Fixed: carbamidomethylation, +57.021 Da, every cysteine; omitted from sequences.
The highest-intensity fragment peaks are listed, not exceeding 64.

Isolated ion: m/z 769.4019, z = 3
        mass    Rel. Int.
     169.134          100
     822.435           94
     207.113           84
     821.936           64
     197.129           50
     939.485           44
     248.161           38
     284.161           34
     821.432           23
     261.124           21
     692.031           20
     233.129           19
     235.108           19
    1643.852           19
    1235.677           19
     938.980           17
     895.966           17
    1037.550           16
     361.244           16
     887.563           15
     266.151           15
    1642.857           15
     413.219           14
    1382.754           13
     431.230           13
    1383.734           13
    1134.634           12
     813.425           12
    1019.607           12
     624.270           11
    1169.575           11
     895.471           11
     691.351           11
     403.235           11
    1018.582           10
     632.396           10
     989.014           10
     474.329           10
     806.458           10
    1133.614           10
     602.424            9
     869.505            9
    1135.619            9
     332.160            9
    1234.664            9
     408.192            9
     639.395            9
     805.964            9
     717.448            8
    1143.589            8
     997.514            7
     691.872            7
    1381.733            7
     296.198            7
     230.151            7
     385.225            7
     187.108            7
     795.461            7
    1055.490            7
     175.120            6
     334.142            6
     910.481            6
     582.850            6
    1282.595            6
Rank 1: AYPVSFPYFTDMGLDKLITK
Est. probability: 99%
Modified residues: none
Chemical formula: C110H164N22O30S
Monoisotopic mass: 2305.1704 Da
Bond coverage: 13 of 19
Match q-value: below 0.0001
Marked peaks:
m/z 207.113: a2
m/z 230.151: y2-H2O
m/z 235.108: b2
m/z 248.161: y2
m/z 266.151: internal PVS-H2O
m/z 284.161: internal PVS
m/z 332.160: b3
m/z 361.244: y3
m/z 403.235: a4
m/z 408.192: internal FPY
m/z 413.219: b4-H2O
m/z 431.230: b4
m/z 474.329: y4
m/z 602.424: y5
m/z 624.270: internal PYFTD
m/z 717.448: y6
m/z 821.432: y14^2
m/z 887.563: y8
m/z 1133.614: y10
m/z 1234.664: y11
m/z 1381.733: y12

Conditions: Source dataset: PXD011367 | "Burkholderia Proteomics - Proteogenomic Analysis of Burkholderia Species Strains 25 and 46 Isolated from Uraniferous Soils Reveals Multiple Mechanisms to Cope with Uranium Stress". The sample material stems from Burkholderia sp. H5.7(2011). Proteins were subjected to digestion with trypsin. The instrument was Q Exactive.